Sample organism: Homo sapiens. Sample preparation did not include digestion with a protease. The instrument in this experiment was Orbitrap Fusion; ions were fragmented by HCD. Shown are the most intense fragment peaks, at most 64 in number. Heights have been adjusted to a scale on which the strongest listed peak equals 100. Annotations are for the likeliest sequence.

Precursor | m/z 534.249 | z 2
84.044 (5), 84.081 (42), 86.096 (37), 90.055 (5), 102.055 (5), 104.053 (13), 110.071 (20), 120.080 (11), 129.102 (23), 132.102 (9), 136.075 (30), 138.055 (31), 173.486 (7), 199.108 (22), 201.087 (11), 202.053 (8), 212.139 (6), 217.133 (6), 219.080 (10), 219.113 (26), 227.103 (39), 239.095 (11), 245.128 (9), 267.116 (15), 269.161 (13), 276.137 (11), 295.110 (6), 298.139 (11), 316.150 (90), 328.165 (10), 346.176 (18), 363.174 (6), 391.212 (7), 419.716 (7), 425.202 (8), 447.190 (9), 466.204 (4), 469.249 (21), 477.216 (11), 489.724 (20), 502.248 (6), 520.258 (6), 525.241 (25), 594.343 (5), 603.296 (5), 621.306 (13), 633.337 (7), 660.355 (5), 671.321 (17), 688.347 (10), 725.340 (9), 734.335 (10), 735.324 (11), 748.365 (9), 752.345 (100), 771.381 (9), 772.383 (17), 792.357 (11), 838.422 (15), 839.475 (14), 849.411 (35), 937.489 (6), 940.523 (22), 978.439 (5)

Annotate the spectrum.
| m/z | ion |
|---|---|
| 90.055 | y1 |
| 316.150 | y3 |
| 447.190 | y4 |
| 792.357 | y7 |
| 276.137 | b2 |
| 520.258 | b4 |
| 621.306 | b5 |
| 752.345 | b6 |
| 425.202 | b7++ |
| 978.439 | b8 |
| 489.724 | b8++ |
| 201.087 | y2-H2O |
| 298.139 | y3-H2O |
| 212.139 | b2-CH4SO |
| 502.248 | b4-H2O |
| 603.296 | b5-H2O |
| 688.347 | b6-CH4SO |
| 734.335 | b6-H2O |
| 735.324 | b6-NH3 |
| 525.241 | precursor-H2O++ |
| 199.108 | internal PE-CO |
| 217.133 | internal PF-CO |
| 227.103 | internal PE |
| 245.128 | internal PF |
| 328.165 | internal PFT-H2O |
| 346.176 | internal PFT |
| 477.216 | internal PFTM |
| 84.044 | E-H2O immonium |
| 84.081 | K-NH3 immonium |
| 102.055 | E immonium |
| 104.053 | M immonium |
| 120.080 | F immonium |

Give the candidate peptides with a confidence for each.
KM[Oxidation]PFTMPEA
Match probability: 0.99

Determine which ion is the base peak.
Peak m/z 752.345 -> b6: the first 6 residues (KMPFTM), charge 1+.